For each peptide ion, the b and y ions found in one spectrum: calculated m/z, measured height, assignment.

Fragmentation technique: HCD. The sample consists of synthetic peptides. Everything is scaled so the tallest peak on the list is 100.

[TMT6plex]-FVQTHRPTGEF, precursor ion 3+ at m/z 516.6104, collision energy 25
166.086  68% = y1
295.129  1% = y2
377.239  2% = b1
421.740  5% = b5++
422.209  6% = y7++
472.733  4% = y8++
476.307  9% = b2
499.790  28% = b6++
550.251  8% = y5
598.841  6% = b8++
604.366  6% = b3
627.351  15% = b9++
691.873  100% = b10++
705.413  4% = b4
706.352  6% = y6
843.411  5% = y7
944.458  3% = y8

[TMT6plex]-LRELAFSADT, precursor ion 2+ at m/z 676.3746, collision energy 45
120.066  100% = y1
235.092  46% = y2
343.254  49% = b1
406.763  95% = b5++
480.297  64% = b6++
499.355  31% = b2
523.813  56% = b7++
559.332  10% = b8++
616.845  23% = b9++
628.398  36% = b3
741.482  38% = b4
812.519  67% = b5
959.588  18% = b6
1046.620  13% = b7

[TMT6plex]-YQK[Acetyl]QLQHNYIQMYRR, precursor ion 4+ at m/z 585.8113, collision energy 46
175.119  97% = y1
331.220  6% = y2
346.202  16% = b3++
377.195  5% = y5++
393.234  78% = b1
427.549  2% = y9+++
433.737  5% = y6++
470.235  2% = y10+++
494.283  6% = y3
515.269  7% = y7++
521.292  100% = b2
572.290  17% = y8++
625.324  4% = y4
640.819  11% = y9++
691.398  44% = b3
704.849  2% = y10++
753.382  7% = y5
761.391  3% = y11++
819.456  28% = b4
866.466  3% = y6
932.540  6% = b5
1029.530  2% = y7
1060.599  4% = b6
1083.559  3% = b14++
1143.573  2% = y8

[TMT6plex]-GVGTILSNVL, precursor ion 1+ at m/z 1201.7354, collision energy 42
287.192  50% = b1
386.260  28% = b2
443.282  53% = b3
544.329  100% = b4
657.413  36% = b5
770.497  17% = b6
857.529  6% = b7
971.572  3% = b8

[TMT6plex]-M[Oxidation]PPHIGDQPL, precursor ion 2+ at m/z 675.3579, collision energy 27
132.102  1% = y1
229.155  27% = y2
357.213  3% = y3
377.206  7% = b1
411.231  4% = b5++
439.741  2% = b6++
497.255  18% = b7++
561.284  100% = b8++
609.811  9% = b9++
642.346  6% = y6
708.370  10% = b4
821.454  6% = b5
973.510  4% = y9
993.503  5% = b7
1121.561  8% = b8

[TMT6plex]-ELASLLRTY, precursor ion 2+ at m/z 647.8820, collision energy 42
182.081  9% = y1
283.129  11% = y2
359.213  42% = b1
439.230  6% = y3
472.297  24% = b2
506.821  14% = b7++
543.334  47% = b3
552.314  6% = y4
557.345  4% = b8++
630.366  100% = b4
665.398  5% = y5
743.450  56% = b5
752.430  9% = y6
823.467  15% = y7
856.534  20% = b6
936.551  32% = y8

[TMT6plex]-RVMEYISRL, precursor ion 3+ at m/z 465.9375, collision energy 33
132.102  17% = y1
193.639  27% = b1++
243.174  7% = b2++
308.694  8% = b3++
326.195  5% = y5++
373.215  72% = b4++
375.235  93% = y3
386.271  5% = b1
454.747  62% = b5++
488.319  88% = y4
511.289  63% = b6++
554.805  53% = b7++
651.382  100% = y5
745.423  6% = b4
780.425  37% = y6
908.486  9% = b5
911.466  13% = y7
1010.534  5% = y8

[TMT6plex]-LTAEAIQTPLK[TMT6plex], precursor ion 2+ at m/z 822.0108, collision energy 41
343.254  56% = b1
376.276  71% = y1
444.302  44% = b2
489.360  10% = y2
515.339  33% = b3
586.413  91% = y3
600.363  2% = y9++
644.382  100% = b4
687.460  30% = y4
715.419  92% = b5
815.519  9% = y5
828.503  35% = b6
928.603  8% = y6
956.561  20% = b7
999.640  4% = y7
1057.609  4% = b8
1128.683  1% = y8
1199.720  1% = y9
1300.767  1% = y10

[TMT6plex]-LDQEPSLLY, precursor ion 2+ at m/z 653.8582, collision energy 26
182.081  10% = y1
295.165  17% = y2
586.340  3% = b3
592.334  5% = y5
715.382  43% = b4
899.467  39% = b6
1012.551  100% = b7
1125.635  11% = b8

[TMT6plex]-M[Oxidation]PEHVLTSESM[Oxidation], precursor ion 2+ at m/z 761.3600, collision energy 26
166.053  25% = y1
253.085  59% = y2
377.206  18% = b1
382.128  9% = y3
420.218  36% = b5++
469.160  29% = y4
476.760  45% = b6++
527.284  44% = b7++
570.208  40% = y5
570.800  19% = b8++
635.321  89% = b9++
678.837  100% = b10++
683.292  37% = y6
740.360  39% = b4
782.360  11% = y7
839.428  67% = b5
919.419  8% = y8
952.512  81% = b6
1053.560  36% = b7
1140.592  12% = b8
1145.514  14% = y10
1269.635  31% = b9
1356.667  8% = b10

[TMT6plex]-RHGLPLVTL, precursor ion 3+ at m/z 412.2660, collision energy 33
132.102  17% = y1
233.150  21% = y2
290.679  1% = b3++
347.222  16% = b4++
386.271  1% = b1
395.748  35% = b5++
452.290  100% = b6++
501.824  38% = b7++
552.348  6% = b8++
693.436  4% = b4
903.573  7% = b6

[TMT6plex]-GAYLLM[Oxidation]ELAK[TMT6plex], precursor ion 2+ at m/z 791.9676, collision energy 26
287.192  17% = b1
358.229  47% = b2
376.276  100% = y1
447.313  69% = y2
521.292  63% = b3
560.397  62% = y3
634.376  81% = b4
689.440  45% = y4
747.460  83% = b5
836.475  51% = y5
894.496  21% = b6
949.559  51% = y6
1023.538  32% = b7
1062.643  30% = y7
1136.622  39% = b8
1207.659  44% = b9
1225.706  24% = y8
1296.744  8% = y9

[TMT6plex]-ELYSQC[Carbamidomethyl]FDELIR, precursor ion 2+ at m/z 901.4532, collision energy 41
175.119  83% = y1
288.203  9% = y2
359.213  100% = b1
401.287  28% = y3
472.297  53% = b2
530.330  74% = y4
635.360  42% = b3
645.357  9% = y5
722.392  22% = b4
792.425  8% = y6
850.451  22% = b5
952.456  6% = y7
1010.481  13% = b6
1080.514  8% = y8
1167.546  12% = y9
1272.577  18% = b8
1330.610  12% = y10
1401.619  7% = b9
1443.694  10% = y11

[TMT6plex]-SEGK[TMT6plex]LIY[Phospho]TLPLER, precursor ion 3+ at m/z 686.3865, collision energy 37
175.119  100% = y1
304.162  17% = y2
317.202  13% = b1
430.766  30% = b4++
446.245  24% = b2
487.308  47% = b5++
503.266  7% = b3
514.298  48% = y4
543.850  47% = b6++
627.382  10% = y5
665.365  23% = b7++
715.888  43% = b8++
728.430  12% = y6
772.430  54% = b9++
806.457  15% = y11++
820.957  4% = b10++
870.979  5% = y12++
877.499  10% = b11++
942.020  26% = b12++
971.460  15% = y7
973.608  3% = b5
1084.544  10% = y8
1197.628  9% = y9